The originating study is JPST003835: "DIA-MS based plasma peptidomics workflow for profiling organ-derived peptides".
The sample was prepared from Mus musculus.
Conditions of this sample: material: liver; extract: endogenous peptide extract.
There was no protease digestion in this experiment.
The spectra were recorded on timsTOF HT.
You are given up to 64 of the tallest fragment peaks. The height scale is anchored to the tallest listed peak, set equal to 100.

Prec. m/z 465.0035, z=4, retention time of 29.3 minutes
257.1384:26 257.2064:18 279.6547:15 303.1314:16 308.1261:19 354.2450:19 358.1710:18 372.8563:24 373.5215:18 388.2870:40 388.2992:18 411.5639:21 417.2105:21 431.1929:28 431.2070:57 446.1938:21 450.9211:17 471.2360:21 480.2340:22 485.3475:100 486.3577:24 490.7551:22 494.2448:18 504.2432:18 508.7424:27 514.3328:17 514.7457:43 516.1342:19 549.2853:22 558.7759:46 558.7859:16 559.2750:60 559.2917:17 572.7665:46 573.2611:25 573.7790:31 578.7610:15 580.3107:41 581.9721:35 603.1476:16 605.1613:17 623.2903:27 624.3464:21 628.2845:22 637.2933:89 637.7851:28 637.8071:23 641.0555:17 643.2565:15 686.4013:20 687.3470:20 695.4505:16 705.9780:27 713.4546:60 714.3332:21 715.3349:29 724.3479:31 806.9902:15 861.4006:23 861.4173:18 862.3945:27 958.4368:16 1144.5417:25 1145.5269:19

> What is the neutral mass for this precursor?
It is 1855.985 Da, since (m/z − 1.00728) × 4 gives that value.

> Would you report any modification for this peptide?
No modification to report.

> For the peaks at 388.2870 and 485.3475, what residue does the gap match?
Gap: 97.0605 | Match: proline (P) | Residue mass: 97.0528

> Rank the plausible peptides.
HFGRSEFPWEVPKKL
Conf.: secure, 99%

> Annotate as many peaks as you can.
{"y4+": 485.35, "b10++": 637.29, "y6+": 713.45, "b7++": 431.21, "b9++": 572.77, "y3+": 388.29, "a2+": 257.14, "b9+": 1144.54, "b7+": 861.40, "b10-H2O++": 628.28, "b6+": 714.33, "y6-H2O+": 695.45, "b8+": 958.44}

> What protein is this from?
S-adenosylmethionine synthase isoform type-1 (Mat1a, Q91X83), residues 380 to 394.